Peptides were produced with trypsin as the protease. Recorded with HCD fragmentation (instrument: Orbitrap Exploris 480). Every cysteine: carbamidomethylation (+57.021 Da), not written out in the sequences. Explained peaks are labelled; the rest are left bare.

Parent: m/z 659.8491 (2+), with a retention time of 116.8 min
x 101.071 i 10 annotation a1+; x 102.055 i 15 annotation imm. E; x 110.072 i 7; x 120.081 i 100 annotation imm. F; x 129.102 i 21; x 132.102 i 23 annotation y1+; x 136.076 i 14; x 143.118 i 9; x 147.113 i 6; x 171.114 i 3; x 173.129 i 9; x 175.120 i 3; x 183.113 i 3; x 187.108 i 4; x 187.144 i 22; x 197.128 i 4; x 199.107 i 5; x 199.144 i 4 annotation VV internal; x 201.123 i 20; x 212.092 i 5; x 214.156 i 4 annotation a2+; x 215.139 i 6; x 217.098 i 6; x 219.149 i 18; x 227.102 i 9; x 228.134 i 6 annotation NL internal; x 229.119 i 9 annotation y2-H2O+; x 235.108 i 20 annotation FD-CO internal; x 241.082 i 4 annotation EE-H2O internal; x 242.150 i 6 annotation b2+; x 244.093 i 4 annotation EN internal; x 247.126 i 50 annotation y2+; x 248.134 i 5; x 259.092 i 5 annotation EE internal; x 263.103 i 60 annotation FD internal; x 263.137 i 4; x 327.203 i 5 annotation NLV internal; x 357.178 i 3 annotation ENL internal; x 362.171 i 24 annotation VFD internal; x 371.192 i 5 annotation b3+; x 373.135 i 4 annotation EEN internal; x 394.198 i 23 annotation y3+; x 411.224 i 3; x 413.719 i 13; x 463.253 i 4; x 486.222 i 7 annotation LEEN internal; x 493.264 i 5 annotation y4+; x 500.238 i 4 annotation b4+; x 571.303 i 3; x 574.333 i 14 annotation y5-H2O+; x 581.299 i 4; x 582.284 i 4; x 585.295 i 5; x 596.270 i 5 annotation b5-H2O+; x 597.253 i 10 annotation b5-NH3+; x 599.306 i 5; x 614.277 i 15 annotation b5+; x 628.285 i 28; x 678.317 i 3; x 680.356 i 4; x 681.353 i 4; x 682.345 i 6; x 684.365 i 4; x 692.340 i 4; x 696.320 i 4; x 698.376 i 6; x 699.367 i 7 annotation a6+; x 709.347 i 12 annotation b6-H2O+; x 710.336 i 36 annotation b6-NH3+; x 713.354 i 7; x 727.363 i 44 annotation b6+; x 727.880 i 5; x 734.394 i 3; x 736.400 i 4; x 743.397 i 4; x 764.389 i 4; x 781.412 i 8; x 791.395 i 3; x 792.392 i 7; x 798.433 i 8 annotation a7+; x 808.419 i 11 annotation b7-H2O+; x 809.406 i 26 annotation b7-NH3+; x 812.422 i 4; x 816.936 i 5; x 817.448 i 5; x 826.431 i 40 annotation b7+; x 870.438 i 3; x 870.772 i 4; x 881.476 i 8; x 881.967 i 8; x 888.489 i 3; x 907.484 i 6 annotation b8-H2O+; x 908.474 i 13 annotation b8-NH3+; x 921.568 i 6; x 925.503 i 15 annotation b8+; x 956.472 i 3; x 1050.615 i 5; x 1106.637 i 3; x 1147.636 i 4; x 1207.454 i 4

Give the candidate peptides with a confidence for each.
QLEENLVVFDL 99%

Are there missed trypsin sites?
No missed cleavages.